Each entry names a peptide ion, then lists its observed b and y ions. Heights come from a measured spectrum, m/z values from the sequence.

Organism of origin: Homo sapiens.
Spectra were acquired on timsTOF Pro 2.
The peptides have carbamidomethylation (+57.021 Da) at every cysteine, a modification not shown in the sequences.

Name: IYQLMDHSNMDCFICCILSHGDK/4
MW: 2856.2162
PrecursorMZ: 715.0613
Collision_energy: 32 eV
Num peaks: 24
277.155 66 b2
319.161 32 y3
385.214 100 y7^2+
405.213 17 b3
456.220 40 y4
465.229 45 y8^2+
518.297 62 b4
543.252 38 y5
545.244 43 y9^2+
601.786 45 y10^2+
649.338 59 b5
656.336 50 y6
674.787 33 b11^2+
675.321 36 y11^2+
754.802 55 b12^2+
755.336 44 y12^2+
769.420 29 y7
901.424 30 b7
929.451 29 y8
978.907 100 y16^2+
1089.482 28 y9
1102.499 8 b9
1202.566 25 y10
1227.012 5 y20^2+

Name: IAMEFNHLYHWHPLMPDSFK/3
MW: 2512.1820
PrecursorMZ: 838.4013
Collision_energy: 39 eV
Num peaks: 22
381.213 43 y3
419.212 53 y7^2+
467.739 47 y8^2+
536.268 61 y9^2+
593.293 45 y5
697.837 41 y11^2+
706.323 61 b6
724.333 42 y6
790.367 74 b12^2+
835.911 52 y13^2+
837.417 100 y7
843.382 42 b7
904.440 32 y14^2+
934.470 53 y8
956.466 47 b8
960.955 44 b15^2+
961.462 38 y15^2+
1071.529 24 y9
1099.517 64 y17^2+
1119.529 26 b9
1165.038 23 y18^2+
1184.046 70 b19^2+

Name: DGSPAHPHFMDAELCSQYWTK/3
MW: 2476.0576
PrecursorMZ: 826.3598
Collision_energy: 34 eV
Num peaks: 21
406.701 65 y6^2+
434.240 65 y3
565.237 75 b6
597.303 67 y4
632.264 62 b12^2+
696.786 79 b13^2+
725.362 24 y5
753.328 100 b14^2+
766.331 67 y12^2+
799.348 37 b8
812.394 62 y6
833.343 63 b15^2+
908.395 6 y14^2+
946.417 24 b9
972.424 49 y7
1022.420 38 b18^2+
1085.508 60 y8
1109.496 72 y18^2+
1192.484 83 b11
1214.551 29 y9
1400.615 12 y11

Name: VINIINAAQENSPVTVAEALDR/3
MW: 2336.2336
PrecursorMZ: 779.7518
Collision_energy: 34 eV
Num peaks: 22
327.203 46 b3
387.211 68 y7^2+
440.287 69 b4
474.267 54 y4
535.796 100 y10^2+
553.371 79 b5
603.310 45 y5
667.414 39 b6
674.347 41 y6
738.451 36 b7
773.415 23 y7
809.488 37 b8
874.463 80 y8
892.942 41 y17^2+
937.547 19 b9
973.531 49 y9
1063.048 41 y20^2+
1066.589 39 b10
1070.584 54 y10
1157.616 13 y11
1180.632 30 b11
1267.664 19 b12

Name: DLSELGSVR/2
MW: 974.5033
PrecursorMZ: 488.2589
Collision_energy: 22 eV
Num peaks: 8
229.118 19 b2
316.150 12 b3
418.241 17 y4
445.193 14 b4
531.325 31 y5
558.277 14 b5
660.367 7 y6
747.400 100 y7

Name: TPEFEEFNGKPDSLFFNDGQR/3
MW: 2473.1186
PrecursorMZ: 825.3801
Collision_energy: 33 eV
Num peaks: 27
360.199 99 y3
442.206 51 y7^2+
475.219 36 b4
475.226 53 y4
589.269 42 y5
604.261 36 b5
648.304 92 y11^2+
696.309 44 b12^2+
712.352 25 y12^2+
733.304 55 b6
736.337 39 y6
739.825 74 b13^2+
796.367 63 b14^2+
869.902 29 b15^2+
871.418 100 y15^2+
880.372 29 b7
883.406 67 y7
935.940 59 y16^2+
994.415 5 b8
1000.457 73 b17^2+
1000.461 49 y17^2+
1051.437 68 b9
1057.971 29 b18^2+
1073.995 53 y18^2+
1083.522 72 y9
1198.549 42 y10
1295.601 36 y11